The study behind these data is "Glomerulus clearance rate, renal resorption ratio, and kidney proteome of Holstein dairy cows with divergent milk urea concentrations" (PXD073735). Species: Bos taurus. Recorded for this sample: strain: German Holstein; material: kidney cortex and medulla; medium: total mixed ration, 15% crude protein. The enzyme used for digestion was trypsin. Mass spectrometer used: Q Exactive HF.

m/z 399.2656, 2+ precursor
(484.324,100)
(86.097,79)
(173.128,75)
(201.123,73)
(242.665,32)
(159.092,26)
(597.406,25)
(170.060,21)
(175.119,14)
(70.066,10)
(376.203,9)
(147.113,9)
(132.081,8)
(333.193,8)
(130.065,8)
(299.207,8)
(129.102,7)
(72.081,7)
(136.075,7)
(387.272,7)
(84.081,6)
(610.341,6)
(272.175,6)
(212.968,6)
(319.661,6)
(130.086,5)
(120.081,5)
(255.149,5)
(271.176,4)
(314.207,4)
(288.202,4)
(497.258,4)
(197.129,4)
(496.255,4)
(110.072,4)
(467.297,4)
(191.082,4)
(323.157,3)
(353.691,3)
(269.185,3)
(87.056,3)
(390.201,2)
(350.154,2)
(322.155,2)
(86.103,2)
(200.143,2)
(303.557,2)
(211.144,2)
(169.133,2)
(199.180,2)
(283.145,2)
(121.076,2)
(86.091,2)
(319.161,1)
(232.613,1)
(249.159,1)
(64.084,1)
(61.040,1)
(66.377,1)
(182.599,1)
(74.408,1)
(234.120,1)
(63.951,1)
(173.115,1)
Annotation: 70.07 P immonium | 72.08 V immonium | 86.10 L/I immonium | 169.13 int PV-CO | 173.13 a2+ | 175.12 y1+ | 197.13 int PV | 201.12 b2+ | 211.14 int LP | 242.67 y4++ | 271.18 y2-NH3+ | 288.20 y2+ | 299.21 y5++ | 314.21 b3+ | 387.27 y3+ | 467.30 y4-NH3+ | 484.32 y4+ | 597.41 y5+
Possible peptides:
* SLLPVLR (about even)
* SILPVLR (about even)
Observed mass: 796.517 Da